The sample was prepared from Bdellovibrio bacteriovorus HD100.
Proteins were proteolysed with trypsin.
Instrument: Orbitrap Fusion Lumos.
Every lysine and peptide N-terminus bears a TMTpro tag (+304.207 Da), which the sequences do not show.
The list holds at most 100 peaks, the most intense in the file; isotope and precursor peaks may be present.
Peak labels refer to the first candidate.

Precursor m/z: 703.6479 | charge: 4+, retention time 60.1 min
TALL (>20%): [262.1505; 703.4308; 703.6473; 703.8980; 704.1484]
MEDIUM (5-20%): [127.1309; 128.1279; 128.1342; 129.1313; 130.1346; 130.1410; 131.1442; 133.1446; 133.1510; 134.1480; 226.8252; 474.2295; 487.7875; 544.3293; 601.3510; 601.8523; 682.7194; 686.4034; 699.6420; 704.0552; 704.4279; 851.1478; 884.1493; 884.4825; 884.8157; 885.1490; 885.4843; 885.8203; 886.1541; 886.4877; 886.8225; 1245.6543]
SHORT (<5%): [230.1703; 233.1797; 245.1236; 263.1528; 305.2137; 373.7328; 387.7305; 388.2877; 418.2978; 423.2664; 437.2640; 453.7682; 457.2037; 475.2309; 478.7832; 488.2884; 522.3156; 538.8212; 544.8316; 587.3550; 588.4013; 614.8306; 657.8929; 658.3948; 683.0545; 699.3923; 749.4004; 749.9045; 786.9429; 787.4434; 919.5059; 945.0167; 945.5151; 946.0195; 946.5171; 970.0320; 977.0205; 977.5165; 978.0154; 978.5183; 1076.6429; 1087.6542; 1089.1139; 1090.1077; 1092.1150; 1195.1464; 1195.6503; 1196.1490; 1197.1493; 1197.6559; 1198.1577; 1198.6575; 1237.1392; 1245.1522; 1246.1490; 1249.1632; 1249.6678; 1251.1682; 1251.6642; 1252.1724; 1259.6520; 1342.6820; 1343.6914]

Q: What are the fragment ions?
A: 262.1505 (y2 +SR), 474.2295 (y4 +PD), 453.7682 (y5(2+) +K), 1076.6429 (y7 +GL), 538.8212 (y7(2+)), 749.4004 (y11(2+)), 919.5059 (y14(2+) +LNL), 970.0320 (y15(2+) +T), 387.7305 (b4(2+)), 437.2640 (b5(2+) +V), 487.7875 (b6(2+) +T), 1087.6542 (b7 +L), 544.3293 (b7(2+)), 601.3510 (b8(2+) +N), 657.8929 (b9(2+) +L), 686.4034 (b10(2+) +G), 786.9429 (b12(2+) +SN), 245.1236 (y2-NH3), 457.2037 (y4-NH3), 478.7832 (b6-H2O(2+)), 945.0167 (b15-NH3(2+)), 699.3923 (parent-NH3(4+)), 703.6473 (parent(4+)), 305.2137 (cleaved tag), 127.1309 (reporter ion), 128.1279 (reporter ion), 128.1342 (reporter ion), 129.1313 (reporter ion), 130.1346 (reporter ion), 130.1410 (reporter ion), 131.1442 (reporter ion), 133.1446 (reporter ion), 133.1510 (reporter ion), 134.1480 (reporter ion), 263.1528 (y2 M+1), 475.2309 (y4 M+1), 488.2884 (b6(2+) M+1), 544.8316 (b7(2+) M+1), 601.8523 (b8(2+) M+1), 658.3948 (b9(2+) M+1), 699.6420 (parent-NH3(4+) M+1), 703.8980 (parent(4+) M+1), 704.1484 (parent(4+) M+2), 749.9045 (y11(2+) M+1), 787.4434 (b12(2+) M+1), 945.5151 (b15-NH3(2+) M+1), 946.0195 (b15-NH3(2+) M+2), 946.5171 (b15-NH3(2+) M+3)

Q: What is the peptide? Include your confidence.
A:
1. RGQQVTLNLGSNYGLKPDSR - 99%

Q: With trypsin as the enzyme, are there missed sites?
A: Yes: after R1 (1 in all).

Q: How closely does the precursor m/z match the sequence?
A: m/z (calc) = 703.6485; error = -0.8 ppm.

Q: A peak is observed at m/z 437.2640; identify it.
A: The identity of the m/z 437.2640 peak is b5(2+): the first 5 residues (RGQQV), charge 2+.

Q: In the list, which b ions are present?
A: b4, b5, b6, b7, b8, b9, b10 and b12.